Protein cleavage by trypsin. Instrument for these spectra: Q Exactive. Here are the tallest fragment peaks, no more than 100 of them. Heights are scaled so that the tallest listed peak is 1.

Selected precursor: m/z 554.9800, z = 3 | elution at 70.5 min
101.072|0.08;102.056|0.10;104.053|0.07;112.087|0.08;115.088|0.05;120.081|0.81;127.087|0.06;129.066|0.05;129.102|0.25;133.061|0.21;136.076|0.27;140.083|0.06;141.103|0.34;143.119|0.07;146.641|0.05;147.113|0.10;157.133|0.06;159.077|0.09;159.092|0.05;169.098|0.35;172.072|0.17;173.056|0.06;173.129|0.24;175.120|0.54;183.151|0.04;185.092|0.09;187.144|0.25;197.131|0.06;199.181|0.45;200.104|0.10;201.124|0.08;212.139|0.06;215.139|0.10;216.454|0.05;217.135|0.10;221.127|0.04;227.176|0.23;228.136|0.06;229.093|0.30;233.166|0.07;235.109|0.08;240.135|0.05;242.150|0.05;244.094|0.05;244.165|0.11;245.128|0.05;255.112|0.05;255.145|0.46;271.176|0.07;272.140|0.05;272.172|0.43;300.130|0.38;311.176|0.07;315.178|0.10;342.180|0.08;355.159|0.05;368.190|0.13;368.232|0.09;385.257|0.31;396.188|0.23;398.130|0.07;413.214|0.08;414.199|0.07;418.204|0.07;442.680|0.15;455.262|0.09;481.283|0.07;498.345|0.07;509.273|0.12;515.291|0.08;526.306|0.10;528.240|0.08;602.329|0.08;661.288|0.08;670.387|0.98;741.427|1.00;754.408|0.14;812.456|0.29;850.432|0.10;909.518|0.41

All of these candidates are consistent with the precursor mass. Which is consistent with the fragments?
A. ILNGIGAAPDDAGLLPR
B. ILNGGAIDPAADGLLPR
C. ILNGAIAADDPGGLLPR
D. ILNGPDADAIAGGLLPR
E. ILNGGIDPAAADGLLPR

Best fit: B
Match counts for b and y ions: 6 for A, 12 for B, 5 for C, 5 for D and 9 for E.

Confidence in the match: high, 99%
Peak annotations: 741.427 (y7+); 670.387 (y6+); 175.120 (y1+); 255.145 (y2-NH3+); 199.181 (a2+); 272.172 (y2+); 909.518 (y9+); 300.130 (NGGA internal); 169.098 (PA internal); 141.103 (PA-CO internal); 385.257 (y3+); 229.093 (NGG internal); 812.456 (y8+); 227.176 (b2+); 172.072 (NG internal); 754.408 (b8+); 509.273 (b6-NH3+); 526.306 (b6+); 455.262 (b5+); 368.232 (y3-NH3+); 101.072 (GA-CO internal); 342.180 (LNGG internal); 112.087 (R-NH3 immonium); 498.345 (y4+); 228.136 (LN internal); 173.056 (DG internal); 355.159 (DPAA internal); 242.150 (GAI internal); 244.094 (ADG internal); 240.135 (PAA internal); 129.066 (GA internal)